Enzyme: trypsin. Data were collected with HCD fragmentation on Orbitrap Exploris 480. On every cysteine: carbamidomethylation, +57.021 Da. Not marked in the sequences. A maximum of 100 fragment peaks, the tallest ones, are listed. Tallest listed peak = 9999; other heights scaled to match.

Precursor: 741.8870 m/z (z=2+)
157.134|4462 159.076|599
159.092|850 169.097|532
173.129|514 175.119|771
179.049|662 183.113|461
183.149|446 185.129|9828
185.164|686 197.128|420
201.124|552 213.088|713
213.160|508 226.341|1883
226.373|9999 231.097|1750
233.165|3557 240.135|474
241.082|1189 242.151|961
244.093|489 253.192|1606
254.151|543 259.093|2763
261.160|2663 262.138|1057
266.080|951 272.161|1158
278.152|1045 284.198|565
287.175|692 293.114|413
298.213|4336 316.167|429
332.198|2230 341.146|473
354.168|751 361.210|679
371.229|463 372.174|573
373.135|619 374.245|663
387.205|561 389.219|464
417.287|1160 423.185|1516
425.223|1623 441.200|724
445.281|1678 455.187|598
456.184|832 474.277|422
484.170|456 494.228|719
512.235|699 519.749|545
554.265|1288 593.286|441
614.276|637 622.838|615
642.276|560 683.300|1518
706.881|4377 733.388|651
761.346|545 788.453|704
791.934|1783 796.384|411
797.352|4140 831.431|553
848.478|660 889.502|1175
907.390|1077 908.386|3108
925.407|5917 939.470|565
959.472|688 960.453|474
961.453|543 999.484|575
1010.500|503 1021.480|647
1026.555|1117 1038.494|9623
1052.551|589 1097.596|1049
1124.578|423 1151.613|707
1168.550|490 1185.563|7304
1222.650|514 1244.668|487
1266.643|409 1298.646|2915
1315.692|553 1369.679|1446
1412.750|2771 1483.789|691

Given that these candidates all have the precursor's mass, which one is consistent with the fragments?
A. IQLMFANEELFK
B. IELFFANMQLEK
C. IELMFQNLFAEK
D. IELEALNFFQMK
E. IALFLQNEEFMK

E, sequence IALFLQNEEFMK.

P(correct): 99%
Marked peaks: 185.129: b2; 1038.494: y8; 1185.563: y9; 925.407: y7; 157.134: a2; 298.213: b3; 797.352: y6; 233.165: internal LF-CO; 908.386: y7-NH3; 1298.646: y10; 261.160: internal LF; 332.198: internal ALF; 445.281: b4; 425.223: y3; 683.300: y5; 1369.679: y11; 554.265: y4; 417.287: a4; 907.390: y7-H2O; 278.152: y2; 242.151: internal LQ; 374.245: internal LFL; 373.135: internal NEE; 519.749: y8²⁺; 244.093: internal NE; 389.219: internal FLQ; 593.286: y9²⁺
Further peaks fit a co-eluting peptide: EELSALVAPAFAHTSQVLVDK (3+, m/z 742.40): 259.093: b2; 262.138: y2; 361.210: y3; 788.453: y7; 889.502: y8; 1026.555: y9; 1097.596: y10; 1244.668: y11; 1412.750: y13; 1483.789: y14